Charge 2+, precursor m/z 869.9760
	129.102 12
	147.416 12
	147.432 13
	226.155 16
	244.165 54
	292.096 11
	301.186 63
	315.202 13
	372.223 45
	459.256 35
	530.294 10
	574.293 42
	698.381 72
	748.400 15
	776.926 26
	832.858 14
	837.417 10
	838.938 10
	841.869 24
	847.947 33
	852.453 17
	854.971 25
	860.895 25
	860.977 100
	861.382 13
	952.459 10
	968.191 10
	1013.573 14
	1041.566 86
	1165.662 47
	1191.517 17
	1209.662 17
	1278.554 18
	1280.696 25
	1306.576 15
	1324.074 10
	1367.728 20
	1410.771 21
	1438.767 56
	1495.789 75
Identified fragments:
| m/z | ion |
|---|---|
| 244.165 | y_2 |
| 301.186 | y_3 |
| 372.223 | y_4 |
| 459.256 | y_5 |
| 530.294 | y_6 |
| 698.381 | y_8 |
| 1165.662 | y_13 |
| 776.926 | y_17(2+) |
| 574.293 | b_6 |
| 1041.566 | b_11 |
| 1209.662 | b_13 |
| 1280.696 | b_14 |
| 1367.728 | b_15 |
| 1438.767 | b_16 |
| 1495.789 | b_17 |
| 748.400 | b_17(2+) |
| 129.102 | y_1-H2O |
| 226.155 | y_2-H2O |
| 1013.573 | a_11 |
| 1410.771 | a_16 |
| 860.977 | precursor-H2O(2+) |
Ranked matches:
  SVGSSRPSLGLPAASAGPK: 90%
PTMs: none; Calculated monoisotopic mass: 1737.9373 Da; Intensity explained: 74%; Observed mass: 1737.937 Da

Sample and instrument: Sample conditions: run type: standard. The peptide ions were fragmented by HCD. Sample: chemically synthesised peptides.